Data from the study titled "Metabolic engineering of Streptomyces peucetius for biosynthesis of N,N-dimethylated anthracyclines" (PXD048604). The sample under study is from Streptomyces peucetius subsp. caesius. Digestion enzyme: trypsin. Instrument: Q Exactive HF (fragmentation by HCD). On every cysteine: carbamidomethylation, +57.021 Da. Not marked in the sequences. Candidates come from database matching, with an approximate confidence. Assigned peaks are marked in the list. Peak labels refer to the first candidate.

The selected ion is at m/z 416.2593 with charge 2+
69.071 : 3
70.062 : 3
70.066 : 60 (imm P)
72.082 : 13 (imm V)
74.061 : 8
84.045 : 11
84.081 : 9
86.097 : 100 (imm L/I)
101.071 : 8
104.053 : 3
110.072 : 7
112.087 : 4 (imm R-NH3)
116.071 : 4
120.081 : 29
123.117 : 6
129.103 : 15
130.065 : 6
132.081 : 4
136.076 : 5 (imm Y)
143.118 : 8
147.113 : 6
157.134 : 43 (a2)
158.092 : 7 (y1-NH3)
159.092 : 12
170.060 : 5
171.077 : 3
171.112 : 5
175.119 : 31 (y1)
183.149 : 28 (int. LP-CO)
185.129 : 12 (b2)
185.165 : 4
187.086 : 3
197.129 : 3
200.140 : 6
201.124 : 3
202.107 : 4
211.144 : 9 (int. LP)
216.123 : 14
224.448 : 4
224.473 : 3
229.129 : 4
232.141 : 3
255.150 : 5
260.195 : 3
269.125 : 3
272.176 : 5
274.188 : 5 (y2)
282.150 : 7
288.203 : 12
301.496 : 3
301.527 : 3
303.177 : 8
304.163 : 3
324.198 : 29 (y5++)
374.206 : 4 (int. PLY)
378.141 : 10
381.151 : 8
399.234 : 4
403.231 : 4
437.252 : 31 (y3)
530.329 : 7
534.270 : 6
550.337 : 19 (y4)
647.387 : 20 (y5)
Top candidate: ALPLYVR
How sure: 98%
Modifications: none
Molecular formula: C40H66N10O9
Calculated monoisotopic mass: 830.5014 Da
Precursor mass error: +3.2 ppm
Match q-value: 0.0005
Source protein: DUF4034 domain-containing protein (OGH68_33245, A0ABY6IIW5)
Organism: Streptomyces peucetius
Order taken from the database: A1-L2